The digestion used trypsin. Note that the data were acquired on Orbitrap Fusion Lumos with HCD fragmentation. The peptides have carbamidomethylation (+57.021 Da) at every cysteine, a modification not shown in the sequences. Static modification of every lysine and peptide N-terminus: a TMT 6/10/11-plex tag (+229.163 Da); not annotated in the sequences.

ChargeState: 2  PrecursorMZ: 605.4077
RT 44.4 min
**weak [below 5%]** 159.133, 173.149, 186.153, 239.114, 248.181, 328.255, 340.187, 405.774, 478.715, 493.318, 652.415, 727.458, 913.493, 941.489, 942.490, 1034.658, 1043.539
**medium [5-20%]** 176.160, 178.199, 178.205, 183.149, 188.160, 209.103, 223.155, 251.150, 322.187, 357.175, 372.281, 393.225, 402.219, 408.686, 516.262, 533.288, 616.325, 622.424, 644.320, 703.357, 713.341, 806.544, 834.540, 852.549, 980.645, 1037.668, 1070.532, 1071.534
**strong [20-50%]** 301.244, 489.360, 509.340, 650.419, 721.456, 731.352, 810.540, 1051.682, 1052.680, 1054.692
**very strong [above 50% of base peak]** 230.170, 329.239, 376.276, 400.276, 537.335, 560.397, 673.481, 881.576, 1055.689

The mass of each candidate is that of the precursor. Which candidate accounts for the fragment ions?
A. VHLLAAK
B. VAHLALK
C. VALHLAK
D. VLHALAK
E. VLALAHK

Pick B, VAHLALK. Matched b and y fragment ions: 4 for A, 13 for B, 9 for C, 6 for D and 4 for E.

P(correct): 0.99
Peak annotations:
| m/z | ion |
|---|---|
| 209.103 | internal AH |
| 223.155 | internal HL-CO |
| 230.170 | tag ion |
| 251.150 | internal HL |
| 301.244 | a1 |
| 322.187 | internal AHL |
| 329.239 | b1 |
| 372.281 | a2 |
| 376.276 | y1 |
| 393.225 | internal AHLA |
| 400.276 | b2 |
| 405.774 | y5^2+ |
| 489.360 | y2 |
| 509.340 | a3 |
| 537.335 | b3 |
| 560.397 | y3 |
| 622.424 | a4 |
| 650.419 | b4 |
| 673.481 | y4 |
| 721.456 | b5 |
| 806.544 | a6 |
| 810.540 | y5 |
| 834.540 | b6 |
| 881.576 | y6 |